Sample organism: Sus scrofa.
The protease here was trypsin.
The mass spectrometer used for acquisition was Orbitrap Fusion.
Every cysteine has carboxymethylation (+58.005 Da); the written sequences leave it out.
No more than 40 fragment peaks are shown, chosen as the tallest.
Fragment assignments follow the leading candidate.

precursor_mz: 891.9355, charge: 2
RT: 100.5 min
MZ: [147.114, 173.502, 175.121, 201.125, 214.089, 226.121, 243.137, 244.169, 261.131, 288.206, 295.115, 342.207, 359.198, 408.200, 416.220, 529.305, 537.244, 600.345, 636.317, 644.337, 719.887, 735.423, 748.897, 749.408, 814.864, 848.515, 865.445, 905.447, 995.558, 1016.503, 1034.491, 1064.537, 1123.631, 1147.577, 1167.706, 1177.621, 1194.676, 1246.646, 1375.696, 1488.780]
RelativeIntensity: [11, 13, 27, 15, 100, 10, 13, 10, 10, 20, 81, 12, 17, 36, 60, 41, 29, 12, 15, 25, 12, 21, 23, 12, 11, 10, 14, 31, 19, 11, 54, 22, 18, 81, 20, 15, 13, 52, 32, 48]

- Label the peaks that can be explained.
  147.114 -> y1; 359.198 -> y3; 416.220 -> y4; 529.305 -> y5; 644.337 -> y6; 905.447 -> y8; 1034.491 -> y9; 1147.577 -> y10; 1246.646 -> y11; 1375.696 -> y12; 1488.780 -> y13; 295.115 -> b2; 408.200 -> b3; 537.244 -> b4; 636.317 -> b5; 243.137 -> int. LE; 261.131 -> int. M[Oxidation]L; 342.207 -> int. LEV

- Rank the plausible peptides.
  FM[Oxidation]LEVIENFDIGPDK
How sure: high
Not ruled out: none in contention

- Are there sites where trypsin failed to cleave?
  Zero missed sites.